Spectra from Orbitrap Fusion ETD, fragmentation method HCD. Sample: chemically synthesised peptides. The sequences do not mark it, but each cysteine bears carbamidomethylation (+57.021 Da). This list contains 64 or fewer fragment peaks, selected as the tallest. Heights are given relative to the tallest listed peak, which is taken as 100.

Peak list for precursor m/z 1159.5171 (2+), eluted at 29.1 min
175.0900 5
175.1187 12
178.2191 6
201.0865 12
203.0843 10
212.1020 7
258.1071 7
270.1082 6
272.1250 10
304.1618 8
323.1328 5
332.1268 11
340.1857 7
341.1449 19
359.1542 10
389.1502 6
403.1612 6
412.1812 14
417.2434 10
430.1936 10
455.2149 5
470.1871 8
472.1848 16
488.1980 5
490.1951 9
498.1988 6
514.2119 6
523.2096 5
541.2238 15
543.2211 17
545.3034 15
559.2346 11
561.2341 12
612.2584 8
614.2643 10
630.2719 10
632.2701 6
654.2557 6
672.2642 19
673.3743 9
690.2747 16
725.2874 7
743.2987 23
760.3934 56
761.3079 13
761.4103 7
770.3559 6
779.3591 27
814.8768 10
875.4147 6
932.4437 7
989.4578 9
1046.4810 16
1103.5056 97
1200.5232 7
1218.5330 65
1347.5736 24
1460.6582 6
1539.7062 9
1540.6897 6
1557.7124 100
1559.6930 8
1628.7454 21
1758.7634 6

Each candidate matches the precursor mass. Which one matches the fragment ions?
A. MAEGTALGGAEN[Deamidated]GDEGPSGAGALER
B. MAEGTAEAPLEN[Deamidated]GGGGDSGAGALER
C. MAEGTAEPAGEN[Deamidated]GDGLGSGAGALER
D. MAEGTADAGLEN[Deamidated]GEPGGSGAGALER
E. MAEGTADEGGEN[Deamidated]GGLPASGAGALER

Final answer: B, MAEGTAEAPLEN[Deamidated]GGGGDSGAGALER. Matched b and y ions per candidate: 12 for A, 24 for B, 15 for C, 14 for D and 11 for E.

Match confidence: near certain, 99%
Assigned peaks:
m/z 175.0900: a2
m/z 175.1187: y1
m/z 201.0865: int(AE)
m/z 203.0843: b2
m/z 258.1071: int(AEG)
m/z 272.1250: int(AEA)
m/z 304.1618: y2
m/z 332.1268: b3
m/z 340.1857: int(PLE)
m/z 359.1542: int(AEGT)
m/z 389.1502: b4
m/z 417.2434: y3
m/z 455.2149: int(PLEN[Deamidated])
m/z 472.1848: b5-H2O
m/z 490.1951: b5
m/z 543.2211: b6-H2O
m/z 545.3034: y5
m/z 561.2341: b6
m/z 672.2642: b7-H2O
m/z 690.2747: b7
m/z 743.2987: b8-H2O
m/z 760.3934: y8
m/z 761.3079: b8
m/z 770.3559: y17-H2O++
m/z 779.3591: y17++
m/z 814.8768: y18++
m/z 875.4147: y9
m/z 932.4437: y10
m/z 989.4578: y11
m/z 1046.4810: y12
m/z 1103.5056: y13
m/z 1200.5232: y14-H2O
m/z 1218.5330: y14
m/z 1347.5736: y15
m/z 1460.6582: y16
m/z 1539.7062: y17-H2O
m/z 1540.6897: y17-NH3
m/z 1557.7124: y17
m/z 1628.7454: y18